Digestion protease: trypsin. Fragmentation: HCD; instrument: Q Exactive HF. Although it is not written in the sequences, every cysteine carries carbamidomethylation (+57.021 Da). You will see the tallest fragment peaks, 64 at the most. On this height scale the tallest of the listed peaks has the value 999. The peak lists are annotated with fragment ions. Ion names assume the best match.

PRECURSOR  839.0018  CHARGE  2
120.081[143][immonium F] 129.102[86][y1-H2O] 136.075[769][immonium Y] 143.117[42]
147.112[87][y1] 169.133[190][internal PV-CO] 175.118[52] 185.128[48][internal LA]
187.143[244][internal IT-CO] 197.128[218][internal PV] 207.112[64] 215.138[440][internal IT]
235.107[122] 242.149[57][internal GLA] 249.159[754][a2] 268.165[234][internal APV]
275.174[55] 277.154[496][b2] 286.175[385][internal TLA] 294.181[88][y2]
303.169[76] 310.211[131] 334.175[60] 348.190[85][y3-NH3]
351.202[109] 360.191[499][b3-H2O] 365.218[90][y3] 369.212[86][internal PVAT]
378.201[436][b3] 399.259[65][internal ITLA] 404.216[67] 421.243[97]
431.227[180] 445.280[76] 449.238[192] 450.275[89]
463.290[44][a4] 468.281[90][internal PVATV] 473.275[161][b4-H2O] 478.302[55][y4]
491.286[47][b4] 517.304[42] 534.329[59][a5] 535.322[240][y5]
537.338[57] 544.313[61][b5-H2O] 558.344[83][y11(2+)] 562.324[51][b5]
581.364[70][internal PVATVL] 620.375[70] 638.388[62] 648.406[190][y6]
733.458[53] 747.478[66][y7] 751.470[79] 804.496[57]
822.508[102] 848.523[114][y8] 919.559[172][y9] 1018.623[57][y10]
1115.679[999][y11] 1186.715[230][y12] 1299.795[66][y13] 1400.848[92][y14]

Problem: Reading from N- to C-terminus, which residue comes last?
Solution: K, lysine.

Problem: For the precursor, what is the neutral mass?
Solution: 1675.989 Da, i.e. (m/z − 1.00728) × 2.

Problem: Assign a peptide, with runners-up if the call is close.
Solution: YITLAPVATVLGLAFK, probability 99%

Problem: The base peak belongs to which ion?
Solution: The peak at m/z 1115.679 is the ion y11, which here means the last 11 residues (PVATVLGLAFK), charge 1+.